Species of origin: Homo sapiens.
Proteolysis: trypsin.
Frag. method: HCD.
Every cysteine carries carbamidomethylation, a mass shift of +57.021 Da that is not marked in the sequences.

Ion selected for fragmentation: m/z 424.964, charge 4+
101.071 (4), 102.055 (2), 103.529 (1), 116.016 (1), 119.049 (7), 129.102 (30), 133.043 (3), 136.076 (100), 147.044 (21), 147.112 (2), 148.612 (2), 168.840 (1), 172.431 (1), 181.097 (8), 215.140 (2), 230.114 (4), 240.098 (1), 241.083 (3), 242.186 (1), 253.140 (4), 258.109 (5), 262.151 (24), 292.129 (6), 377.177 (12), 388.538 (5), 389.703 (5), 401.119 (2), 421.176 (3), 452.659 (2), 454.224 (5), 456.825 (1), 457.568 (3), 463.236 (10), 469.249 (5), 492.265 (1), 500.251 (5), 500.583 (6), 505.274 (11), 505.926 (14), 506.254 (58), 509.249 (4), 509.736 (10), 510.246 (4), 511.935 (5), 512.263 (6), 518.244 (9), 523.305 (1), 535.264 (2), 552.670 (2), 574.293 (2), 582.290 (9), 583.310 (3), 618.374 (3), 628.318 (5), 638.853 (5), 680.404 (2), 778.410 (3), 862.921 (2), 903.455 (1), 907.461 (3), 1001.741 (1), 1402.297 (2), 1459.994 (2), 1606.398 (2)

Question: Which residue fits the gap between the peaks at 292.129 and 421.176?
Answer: The distance between the peaks is 129.047, which fits the residue mass of glutamate (E), 129.043.

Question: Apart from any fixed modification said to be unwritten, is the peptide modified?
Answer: No, none.

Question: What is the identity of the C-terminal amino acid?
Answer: R, that is, arginine.

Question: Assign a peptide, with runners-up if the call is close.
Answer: YQELKQECIKDSR, probability 99%

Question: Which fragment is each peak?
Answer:
* 101.071 = immonium Q
* 102.055 = immonium E
* 133.043 = immonium C(cam)
* 136.076 = immonium Y
* 230.114 = QE-CO internal
* 240.098 = QE-H2O internal
* 242.186 = LK internal
* 253.140 = y4 2+
* 258.109 = QE internal
* 262.151 = y2
* 292.129 = b2
* 377.177 = y3
* 388.538 = y9 3+
* 389.703 = y6 2+
* 421.176 = b3
* 454.224 = y7 2+
* 469.249 = y11 3+
* 505.274 = y4
* 509.249 = y8-H2O 2+
* 509.736 = y8-NH3 2+
* 511.935 = y12 3+
* 518.244 = y8 2+
* 582.290 = y9 2+

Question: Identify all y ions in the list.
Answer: y2, y3, y4, y6, y7, y8, y9, y11 and y12.